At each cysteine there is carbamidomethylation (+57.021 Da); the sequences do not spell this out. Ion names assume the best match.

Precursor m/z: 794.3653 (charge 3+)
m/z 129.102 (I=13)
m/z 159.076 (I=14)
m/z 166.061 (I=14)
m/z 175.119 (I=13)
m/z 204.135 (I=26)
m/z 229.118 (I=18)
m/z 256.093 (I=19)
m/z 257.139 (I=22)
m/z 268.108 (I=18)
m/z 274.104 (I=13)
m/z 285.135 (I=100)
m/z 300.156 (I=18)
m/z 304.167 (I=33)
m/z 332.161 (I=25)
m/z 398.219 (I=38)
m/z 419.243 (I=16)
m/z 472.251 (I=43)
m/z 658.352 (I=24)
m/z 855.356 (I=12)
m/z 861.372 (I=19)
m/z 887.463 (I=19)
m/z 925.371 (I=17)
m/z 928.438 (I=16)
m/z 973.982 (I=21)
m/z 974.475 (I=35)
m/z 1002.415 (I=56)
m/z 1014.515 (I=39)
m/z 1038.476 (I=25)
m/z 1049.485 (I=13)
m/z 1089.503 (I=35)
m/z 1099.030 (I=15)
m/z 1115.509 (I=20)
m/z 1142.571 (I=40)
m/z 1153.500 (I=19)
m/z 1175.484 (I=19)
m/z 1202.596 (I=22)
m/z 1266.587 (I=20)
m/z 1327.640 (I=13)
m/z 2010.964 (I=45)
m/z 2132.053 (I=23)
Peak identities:
y(2)+ +GK 204.135
y(9)+ 1038.476
y(10)+ +D 1153.500
y(11)+ +I 1266.587
b(2)+ +FH 285.135
b(3)+ +L 398.219
b(9)+ 1002.415
b(10)+ +I 1115.509
y(1)-H2O+ 129.102
y(9)-CH4SO+ 974.475
y(10)-CH4SO+ 1089.503
y(11)-CH4SO+ 1202.596
b(8)-H2O+ 855.356
a(2)+ 257.139
internal TDG-H2O 256.093
internal TDG 274.104
Assignment: FHLTDGDSEIIDSLM(+15.99)KDEDGK
Estimated probability: 90%
Molecular formula: C100H157N25O40S; Precursor mass error: +0.0 ppm; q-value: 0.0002; Observed mass: 2380.074 Da

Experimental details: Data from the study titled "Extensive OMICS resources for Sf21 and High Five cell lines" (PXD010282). Species in the dataset: Spodoptera frugiperda and Trichoplusia ni. Sample details: strain: High Five; material: cells; extract: tryptic peptides, high pH reversed-phase prefractionated; method: MaxQuant Andromeda peak list, HCD FTMS. Peptides were produced with trypsin as the protease. Multiply charged fragments may be listed at their singly charged m/z, since the data were charge-deconvoluted.